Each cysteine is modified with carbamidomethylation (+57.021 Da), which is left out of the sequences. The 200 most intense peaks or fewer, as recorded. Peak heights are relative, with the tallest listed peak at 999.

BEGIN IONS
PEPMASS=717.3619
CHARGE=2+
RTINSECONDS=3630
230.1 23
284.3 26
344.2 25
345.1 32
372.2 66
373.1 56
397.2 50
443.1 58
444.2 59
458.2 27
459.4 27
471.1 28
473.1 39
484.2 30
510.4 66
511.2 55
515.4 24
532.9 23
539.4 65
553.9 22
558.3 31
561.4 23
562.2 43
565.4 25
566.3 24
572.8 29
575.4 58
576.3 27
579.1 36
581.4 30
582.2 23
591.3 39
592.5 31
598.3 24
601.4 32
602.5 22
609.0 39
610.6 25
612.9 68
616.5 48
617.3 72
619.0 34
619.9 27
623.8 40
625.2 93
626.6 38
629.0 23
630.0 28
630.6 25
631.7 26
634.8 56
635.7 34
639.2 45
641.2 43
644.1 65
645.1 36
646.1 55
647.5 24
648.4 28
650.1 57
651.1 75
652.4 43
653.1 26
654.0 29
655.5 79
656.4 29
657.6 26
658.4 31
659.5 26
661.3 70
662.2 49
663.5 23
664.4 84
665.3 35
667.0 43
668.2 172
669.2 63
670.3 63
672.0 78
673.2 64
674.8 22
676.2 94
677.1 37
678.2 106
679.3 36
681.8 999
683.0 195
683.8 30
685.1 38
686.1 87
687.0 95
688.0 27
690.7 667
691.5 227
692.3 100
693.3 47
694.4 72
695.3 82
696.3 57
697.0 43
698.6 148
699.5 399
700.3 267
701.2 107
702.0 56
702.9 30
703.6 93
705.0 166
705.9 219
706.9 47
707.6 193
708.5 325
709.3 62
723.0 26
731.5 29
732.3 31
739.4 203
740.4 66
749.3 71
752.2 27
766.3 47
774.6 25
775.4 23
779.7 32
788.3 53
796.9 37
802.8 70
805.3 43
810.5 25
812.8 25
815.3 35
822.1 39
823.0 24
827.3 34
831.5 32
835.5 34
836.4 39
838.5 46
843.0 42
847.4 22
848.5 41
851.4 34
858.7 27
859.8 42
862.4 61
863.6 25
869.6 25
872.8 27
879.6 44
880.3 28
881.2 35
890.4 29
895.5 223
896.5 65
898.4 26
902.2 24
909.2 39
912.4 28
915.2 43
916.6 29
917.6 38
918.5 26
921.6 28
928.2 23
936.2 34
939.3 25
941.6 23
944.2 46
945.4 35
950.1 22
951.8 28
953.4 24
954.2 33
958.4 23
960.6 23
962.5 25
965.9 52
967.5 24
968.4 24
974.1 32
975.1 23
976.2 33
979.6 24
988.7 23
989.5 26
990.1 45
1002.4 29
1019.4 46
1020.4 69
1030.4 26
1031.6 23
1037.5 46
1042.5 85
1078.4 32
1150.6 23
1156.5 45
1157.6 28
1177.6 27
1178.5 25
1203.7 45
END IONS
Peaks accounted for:
- 397.2: y3 +IQH
- 668.2: y6 +SAL
- 739.4: y7 +A
- 838.5: y8 +V
- 895.5: y9 +G
- 1042.5: y10 +F
- 695.3: b6
- 766.3: b7 +A
- 1037.5: b10 +SAL
- 1150.6: b11 +I
- 749.3: b7-NH3
- 708.5: p-H2O++
- 669.2: y6 iso1
- 740.4: y7 iso1
- 896.5: y9 iso1
Assignment: YNNFGVASALIQH (confidence 99%)
Molecular formula: C65H96N18O19 | Backbone bonds with an ion: 7 of 12 | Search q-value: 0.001 | Termini: one end was not made by the enzyme

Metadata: The proteins had been digested by trypsin. Fragment ions were generated by CID. Expect fragment mass errors of up to 0.5 m/z.